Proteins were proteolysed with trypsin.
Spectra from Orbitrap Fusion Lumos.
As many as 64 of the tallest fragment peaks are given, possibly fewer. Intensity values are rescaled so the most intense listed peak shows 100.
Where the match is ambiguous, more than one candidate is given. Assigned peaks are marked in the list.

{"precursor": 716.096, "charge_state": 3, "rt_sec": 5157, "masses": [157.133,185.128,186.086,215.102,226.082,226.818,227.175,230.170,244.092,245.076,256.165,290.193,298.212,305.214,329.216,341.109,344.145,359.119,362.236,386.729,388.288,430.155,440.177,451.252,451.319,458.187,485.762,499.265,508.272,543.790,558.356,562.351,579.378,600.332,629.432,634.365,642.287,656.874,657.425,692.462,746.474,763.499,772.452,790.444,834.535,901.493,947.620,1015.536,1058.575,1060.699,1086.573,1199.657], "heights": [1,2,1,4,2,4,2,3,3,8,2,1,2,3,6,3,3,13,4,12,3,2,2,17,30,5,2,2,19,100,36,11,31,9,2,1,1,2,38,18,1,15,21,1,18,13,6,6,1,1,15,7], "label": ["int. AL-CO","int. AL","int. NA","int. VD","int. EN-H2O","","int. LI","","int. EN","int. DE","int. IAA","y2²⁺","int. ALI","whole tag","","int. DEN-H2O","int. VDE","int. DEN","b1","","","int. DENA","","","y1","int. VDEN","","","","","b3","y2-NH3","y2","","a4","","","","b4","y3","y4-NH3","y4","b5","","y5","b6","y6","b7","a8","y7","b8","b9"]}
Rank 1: [+304.2071]-GPVVDENALIAALQK[+304.2071]
Probability: 0.99
Other possibilities: -
PTMs: a TMTpro tag on the N-terminus and a TMTpro tag on K15
Chemical formula: C84[13C]14H166N20[15N]4O28
Explained intensity: 64%
Neutral mass: 2145.266 Da
Residues whose order the peaks leave open: P2-V3